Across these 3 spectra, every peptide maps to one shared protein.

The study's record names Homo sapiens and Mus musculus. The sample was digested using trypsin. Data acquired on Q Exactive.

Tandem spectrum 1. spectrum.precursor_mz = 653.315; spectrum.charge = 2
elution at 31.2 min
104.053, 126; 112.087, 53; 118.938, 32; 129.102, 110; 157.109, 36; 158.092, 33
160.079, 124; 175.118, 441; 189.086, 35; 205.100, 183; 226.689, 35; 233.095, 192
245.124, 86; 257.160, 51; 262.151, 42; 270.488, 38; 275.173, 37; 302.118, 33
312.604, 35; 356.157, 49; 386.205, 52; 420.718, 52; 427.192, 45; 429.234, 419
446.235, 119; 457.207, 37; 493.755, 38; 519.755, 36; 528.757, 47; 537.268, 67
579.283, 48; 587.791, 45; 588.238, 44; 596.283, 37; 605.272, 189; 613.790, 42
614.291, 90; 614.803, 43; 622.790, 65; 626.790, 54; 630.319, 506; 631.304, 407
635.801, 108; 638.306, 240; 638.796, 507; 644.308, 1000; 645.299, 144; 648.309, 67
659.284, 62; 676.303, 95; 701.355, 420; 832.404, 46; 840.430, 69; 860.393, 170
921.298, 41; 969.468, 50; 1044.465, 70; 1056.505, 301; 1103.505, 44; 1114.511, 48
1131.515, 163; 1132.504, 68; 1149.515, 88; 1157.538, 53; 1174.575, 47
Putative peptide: MTSERAPSPSSR
Estimated probability: 0.99
Other candidates: none in contention
Peak assignments: y1+ = 175.118 | y2+ = 262.151 | y4+ = 446.235 | y6+ = 630.319 | y7+ = 701.355 | y8++ = 429.234 | y9++ = 493.755 | y10++ = 537.268 | y11+ = 1174.575 | y11++ = 587.791 | b2+ = 233.095 | b5+ = 605.272 | b6+ = 676.303 | b8+ = 860.393 | b10+ = 1044.465 | b11+ = 1131.515 | y1-H2O+ = 157.109 | y1-NH3+ = 158.092 | y2-NH3+ = 245.124 | y8-NH3+ = 840.430 | y8-NH3++ = 420.718 | y9-NH3+ = 969.468 | y10-NH3+ = 1056.505 | y10-NH3++ = 528.757 | y11-NH3+ = 1157.538 | y11-NH3++ = 579.283 | b3-H2O+ = 302.118 | b5-NH3+ = 588.238 | b6-NH3+ = 659.284 | a2+ = 205.100 | a6+ = 648.309 | a11+ = 1103.505 | precursor-H2O++ = 644.308 | int. TS = 189.086 | imm. M = 104.053 | imm. R-NH3 = 112.087

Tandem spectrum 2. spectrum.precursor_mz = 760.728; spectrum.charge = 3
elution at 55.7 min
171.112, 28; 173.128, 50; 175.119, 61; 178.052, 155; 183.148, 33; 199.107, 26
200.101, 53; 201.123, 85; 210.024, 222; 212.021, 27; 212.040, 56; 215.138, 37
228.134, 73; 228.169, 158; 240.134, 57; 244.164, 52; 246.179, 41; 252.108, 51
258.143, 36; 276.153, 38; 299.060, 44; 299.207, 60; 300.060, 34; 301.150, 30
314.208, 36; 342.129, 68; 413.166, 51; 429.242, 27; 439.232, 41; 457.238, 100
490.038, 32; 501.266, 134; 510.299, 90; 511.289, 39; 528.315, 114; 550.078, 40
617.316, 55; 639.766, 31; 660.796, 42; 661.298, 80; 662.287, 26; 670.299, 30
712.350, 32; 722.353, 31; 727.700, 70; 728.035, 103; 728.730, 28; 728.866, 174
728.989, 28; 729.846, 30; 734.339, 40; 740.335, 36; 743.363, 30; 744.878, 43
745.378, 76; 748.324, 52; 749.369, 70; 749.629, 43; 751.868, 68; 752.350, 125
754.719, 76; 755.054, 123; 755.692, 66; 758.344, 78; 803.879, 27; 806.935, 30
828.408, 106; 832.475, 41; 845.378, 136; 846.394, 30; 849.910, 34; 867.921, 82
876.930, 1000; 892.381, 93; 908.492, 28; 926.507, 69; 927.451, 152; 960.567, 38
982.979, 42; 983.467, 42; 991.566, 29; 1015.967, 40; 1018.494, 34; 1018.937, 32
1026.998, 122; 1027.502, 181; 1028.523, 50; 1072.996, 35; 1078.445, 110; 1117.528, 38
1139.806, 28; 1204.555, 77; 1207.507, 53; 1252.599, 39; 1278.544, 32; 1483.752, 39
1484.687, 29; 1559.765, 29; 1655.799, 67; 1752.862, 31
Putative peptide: VKAQTPPGPSLSGSKSPC(cam)PQEK
Estimated probability: 0.99
Other candidates: none in contention
Peak assignments: y2+ = 276.153 | y4+ = 501.266 | y5+ = 661.298 | y6+ = 758.344 | y7+ = 845.378 | y10+ = 1117.528 | y11+ = 1204.555 | y16+ = 1655.799 | y16++ = 828.408 | y17+ = 1752.862 | y17++ = 876.930 | y18++ = 927.451 | y20++ = 1026.998 | y21+++ = 727.700 | b2+ = 228.169 | b3+ = 299.207 | b5+ = 528.315 | y2-H2O+ = 258.143 | y6-H2O+ = 740.335 | y14-NH3+ = 1484.687 | y17-H2O++ = 867.921 | y19-NH3++ = 982.979 | y20-NH3++ = 1018.494 | b5-H2O+ = 510.299 | b5-NH3+ = 511.289 | precursor-H2O+++ = 754.719 | precursor-NH3+++ = 755.054 | int. TP-CO = 171.112 | int. SL-CO = 173.128 | int. TP = 199.107 | int. AQ = 200.101 | int. SL = 201.123 | int. AQT = 301.150 | int. KAQT = 429.242 | y21+++ isotope = 728.035 | y20++ isotope = 1027.502

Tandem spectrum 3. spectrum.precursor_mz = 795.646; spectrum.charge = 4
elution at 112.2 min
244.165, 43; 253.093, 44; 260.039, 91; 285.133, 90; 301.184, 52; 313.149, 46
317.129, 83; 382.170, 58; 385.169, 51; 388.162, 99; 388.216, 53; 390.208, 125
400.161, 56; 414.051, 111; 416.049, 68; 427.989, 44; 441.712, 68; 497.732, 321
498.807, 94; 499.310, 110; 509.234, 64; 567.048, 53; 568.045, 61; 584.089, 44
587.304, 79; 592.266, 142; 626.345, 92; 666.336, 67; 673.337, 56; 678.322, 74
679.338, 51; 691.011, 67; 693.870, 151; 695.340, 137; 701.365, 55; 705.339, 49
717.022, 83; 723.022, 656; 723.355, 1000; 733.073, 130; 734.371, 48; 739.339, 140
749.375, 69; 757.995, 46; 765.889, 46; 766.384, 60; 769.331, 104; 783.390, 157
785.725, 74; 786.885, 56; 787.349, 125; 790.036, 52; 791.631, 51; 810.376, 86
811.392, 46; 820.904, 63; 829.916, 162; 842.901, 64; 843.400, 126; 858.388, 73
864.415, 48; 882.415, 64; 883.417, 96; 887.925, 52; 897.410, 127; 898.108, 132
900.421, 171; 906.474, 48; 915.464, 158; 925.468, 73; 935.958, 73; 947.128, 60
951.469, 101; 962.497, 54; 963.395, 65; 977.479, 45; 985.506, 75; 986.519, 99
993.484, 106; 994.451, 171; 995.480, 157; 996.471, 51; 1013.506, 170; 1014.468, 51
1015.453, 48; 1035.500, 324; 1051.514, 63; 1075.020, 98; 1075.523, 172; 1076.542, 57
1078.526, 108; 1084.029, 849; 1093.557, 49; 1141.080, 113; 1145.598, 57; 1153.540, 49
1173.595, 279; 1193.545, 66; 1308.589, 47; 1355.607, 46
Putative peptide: MGQAPSQSLLPPAQDQPRSPVPSAFSDQSR
Estimated probability: 0.99
Other candidates: none in contention
Peak assignments: y3+ = 390.208 | y5+ = 592.266 | y6+ = 739.339 | y7+ = 810.376 | y8+ = 897.410 | y9+ = 994.451 | y9++ = 497.732 | y14++ = 765.889 | y15++ = 829.916 | y17++ = 951.469 | y19++ = 1035.500 | y20++ = 1084.029 | y20+++ = 723.022 | b3+ = 317.129 | b4+ = 388.162 | b8+ = 787.349 | b9+ = 900.421 | b10+ = 1013.506 | b19++ = 995.480 | b21++ = 1093.557 | y10-H2O+ = 1075.523 | y15-H2O++ = 820.904 | y20-H2O++ = 1075.020 | b8-H2O+ = 769.331 | b9-H2O+ = 882.415 | b10-NH3+ = 996.471 | a10+ = 985.506 | int. PSQ = 313.149 | int. PPAQD = 509.234 | y20+++ isotope = 723.355 | y14++ isotope = 766.384

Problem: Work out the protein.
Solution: Serine/arginine repetitive matrix protein 2 (SRRM2, Q9UQ35, Homo sapiens).